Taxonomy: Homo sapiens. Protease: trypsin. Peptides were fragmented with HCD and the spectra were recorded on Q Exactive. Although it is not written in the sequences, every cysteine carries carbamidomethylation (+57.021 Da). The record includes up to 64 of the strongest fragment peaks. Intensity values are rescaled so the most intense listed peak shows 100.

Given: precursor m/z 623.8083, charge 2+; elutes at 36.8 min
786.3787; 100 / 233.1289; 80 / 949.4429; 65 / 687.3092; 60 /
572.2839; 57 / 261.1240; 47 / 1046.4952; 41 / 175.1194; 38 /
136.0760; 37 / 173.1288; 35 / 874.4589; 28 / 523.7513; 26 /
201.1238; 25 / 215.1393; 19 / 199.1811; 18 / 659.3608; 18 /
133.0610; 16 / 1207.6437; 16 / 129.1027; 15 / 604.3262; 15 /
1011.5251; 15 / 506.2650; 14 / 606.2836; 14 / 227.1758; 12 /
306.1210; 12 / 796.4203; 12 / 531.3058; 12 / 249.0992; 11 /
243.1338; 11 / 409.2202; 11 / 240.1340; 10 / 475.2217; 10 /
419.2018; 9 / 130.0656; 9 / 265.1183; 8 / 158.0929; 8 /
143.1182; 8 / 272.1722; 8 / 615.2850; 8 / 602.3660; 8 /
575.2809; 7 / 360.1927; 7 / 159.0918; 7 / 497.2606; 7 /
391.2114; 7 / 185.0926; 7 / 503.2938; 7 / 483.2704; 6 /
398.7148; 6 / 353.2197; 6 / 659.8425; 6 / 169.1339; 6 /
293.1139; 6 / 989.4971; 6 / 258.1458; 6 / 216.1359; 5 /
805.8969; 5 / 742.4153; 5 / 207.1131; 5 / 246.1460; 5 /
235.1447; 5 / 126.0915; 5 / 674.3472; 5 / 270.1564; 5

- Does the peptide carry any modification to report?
  Yes. The peptide carries the following: deamidation on N6.

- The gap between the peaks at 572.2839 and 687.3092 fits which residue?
  The difference is 115.0253, which corresponds to asparagine (N) with deamidation, residue mass 115.0269.

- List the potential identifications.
    LSPYVN[Deamidated]YSFR [99%]

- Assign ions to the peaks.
  175.1194 -> y1 | 409.2202 -> y3 | 572.2839 -> y4 | 687.3092 -> y5 | 786.3787 -> y6 | 949.4429 -> y7 | 475.2217 -> y7^2+ | 1046.4952 -> y8 | 523.7513 -> y8^2+ | 201.1238 -> b2 | 158.0929 -> y1-17 | 391.2114 -> y3-18 | 173.1288 -> a2 | 185.0926 -> int. SP | 233.1289 -> int. PY-28 | 261.1240 -> int. PY | 360.1927 -> int. PYV | 136.0760 -> immonium Y

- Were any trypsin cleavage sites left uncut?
  Count: 0.